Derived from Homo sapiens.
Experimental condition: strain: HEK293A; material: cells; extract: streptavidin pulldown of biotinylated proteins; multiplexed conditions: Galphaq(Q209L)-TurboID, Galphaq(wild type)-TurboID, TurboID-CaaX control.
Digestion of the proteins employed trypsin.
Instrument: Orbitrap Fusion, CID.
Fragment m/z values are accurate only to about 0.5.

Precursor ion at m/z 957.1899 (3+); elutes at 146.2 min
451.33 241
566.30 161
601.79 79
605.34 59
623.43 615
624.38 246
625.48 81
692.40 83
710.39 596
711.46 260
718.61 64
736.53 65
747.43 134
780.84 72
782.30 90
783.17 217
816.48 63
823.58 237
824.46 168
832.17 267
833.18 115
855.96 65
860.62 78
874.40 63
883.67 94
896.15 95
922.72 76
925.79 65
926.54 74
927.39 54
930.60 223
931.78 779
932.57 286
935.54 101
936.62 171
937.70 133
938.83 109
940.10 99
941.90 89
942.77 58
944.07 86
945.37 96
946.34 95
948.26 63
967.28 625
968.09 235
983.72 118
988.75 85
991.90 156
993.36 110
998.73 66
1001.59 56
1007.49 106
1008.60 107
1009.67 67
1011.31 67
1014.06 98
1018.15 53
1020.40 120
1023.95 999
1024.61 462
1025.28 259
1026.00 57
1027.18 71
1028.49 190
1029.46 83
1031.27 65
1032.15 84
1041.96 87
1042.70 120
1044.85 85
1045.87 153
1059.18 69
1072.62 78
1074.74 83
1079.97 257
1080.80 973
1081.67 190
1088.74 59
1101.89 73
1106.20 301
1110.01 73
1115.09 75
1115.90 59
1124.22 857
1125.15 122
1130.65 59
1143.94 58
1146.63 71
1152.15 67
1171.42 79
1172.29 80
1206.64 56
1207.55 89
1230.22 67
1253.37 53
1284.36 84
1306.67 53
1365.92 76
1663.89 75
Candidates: {"[+304.2071]-SIN[+0.9840]PDEAVAYGAAVQAAILSGDK[+304.2071]": 0.55, "[+304.2071]-SINPDEAVAYGAAVQ[+0.9840]AAILSGDK[+304.2071]": 0.10, "another sequence or form": 0.35}
Precursor neutral mass: 2868.548 Da
Marked peaks for the leading candidate:
- 451.33: y1
- 566.30: y2
- 623.43: y3
- 710.39: y4
- 823.58: y5
- 936.62: y6
- 1007.49: y7
- 1206.64: y9
- 747.43: b12^2+
- 783.17: b13^2+
- 1663.89: b14
- 931.78: b16^2+
- 967.28: b17^2+
- 1023.95: b18^2+
- 1080.80: b19^2+
- 1124.22: b20^2+
- 605.34: y3-18
- 692.40: y4-18
- 1115.09: b20-18^2+
- 624.38: y3 isotope
- 711.46: y4 isotope